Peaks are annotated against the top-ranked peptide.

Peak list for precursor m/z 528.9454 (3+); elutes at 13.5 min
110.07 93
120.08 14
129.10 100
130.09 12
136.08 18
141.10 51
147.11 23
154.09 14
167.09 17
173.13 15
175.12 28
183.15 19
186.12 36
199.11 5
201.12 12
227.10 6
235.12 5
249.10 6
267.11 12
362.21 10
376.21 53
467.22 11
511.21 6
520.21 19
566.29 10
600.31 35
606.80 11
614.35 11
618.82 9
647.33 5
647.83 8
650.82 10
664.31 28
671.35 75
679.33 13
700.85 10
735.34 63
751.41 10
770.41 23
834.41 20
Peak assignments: 175.12 y1; 664.31 y6; 735.34 y7; 834.41 y8; 650.82 y12²⁺; 614.35 b5; 751.41 b6; 376.21 b6²⁺; 600.31 y6-CH4SO; 671.35 y7-CH4SO; 770.41 y8-CH4SO; 618.82 y12-CH4SO²⁺; 467.22 int. TVEH; 110.07 immonium H
Proposed sequence: K[+57.0215]VTVEHVAGGVM[+15.9949]ER
Estimated confidence: 40%
Alternative assignments: KVTVE[+57.0215]HVAGGVM[+15.9949]ER (20%); [+57.0215]-KVTVEHVAGGVM[+15.9949]ER (10%); KVTVEH[+57.0215]VAGGVM[+15.9949]ER (5%); another sequence or form (25%)
Observed mass: 1583.814 Da

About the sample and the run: Source organism: Roseburia intestinalis L1-82. Sample details: strain: L1-82; genome: PRJNA30005; medium: YCFA with 0.5% acetylated galactoglucomannan; time: mid-exponential phase. enzyme=trypsin. Spectra were recorded on Q Exactive using HCD fragmentation.